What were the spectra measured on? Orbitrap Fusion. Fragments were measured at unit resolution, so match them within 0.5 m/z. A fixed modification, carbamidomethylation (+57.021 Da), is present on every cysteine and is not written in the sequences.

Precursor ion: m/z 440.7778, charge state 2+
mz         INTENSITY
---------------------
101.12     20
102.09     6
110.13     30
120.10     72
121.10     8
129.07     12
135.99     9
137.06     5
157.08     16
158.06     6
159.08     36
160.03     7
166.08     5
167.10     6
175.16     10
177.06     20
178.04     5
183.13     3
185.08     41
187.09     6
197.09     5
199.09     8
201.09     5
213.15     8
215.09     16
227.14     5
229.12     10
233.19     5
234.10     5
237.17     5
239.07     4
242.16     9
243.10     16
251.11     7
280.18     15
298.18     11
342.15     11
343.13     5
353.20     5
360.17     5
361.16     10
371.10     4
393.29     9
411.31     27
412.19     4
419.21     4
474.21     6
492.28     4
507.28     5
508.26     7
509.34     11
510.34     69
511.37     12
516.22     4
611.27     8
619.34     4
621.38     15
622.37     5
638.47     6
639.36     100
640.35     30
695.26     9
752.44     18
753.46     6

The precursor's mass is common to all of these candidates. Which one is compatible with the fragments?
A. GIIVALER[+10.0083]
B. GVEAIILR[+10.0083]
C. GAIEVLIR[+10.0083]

GAIEVLIR[+10.0083], candidate C. The matched b and y ions number 2 for A, 5 for B and 9 for C.

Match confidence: 0.99
Explained peaks: y_5 (639.36), y_4 (510.34), y_1 (185.08), y_5+i (640.35), y_3 (411.31), a_2 (101.12), y_6 (752.44), y_2-H2O (280.18), y_5-H2O (621.38), b_2 (129.07), y_4+i (511.37), y_2 (298.18), b_3 (242.16), y_3-H2O (393.29), y_1-H2O (167.10), y_6+i (753.46), b_4-H2O (353.20), y_3+i (412.19), y_4-H2O (492.28), b_4 (371.10)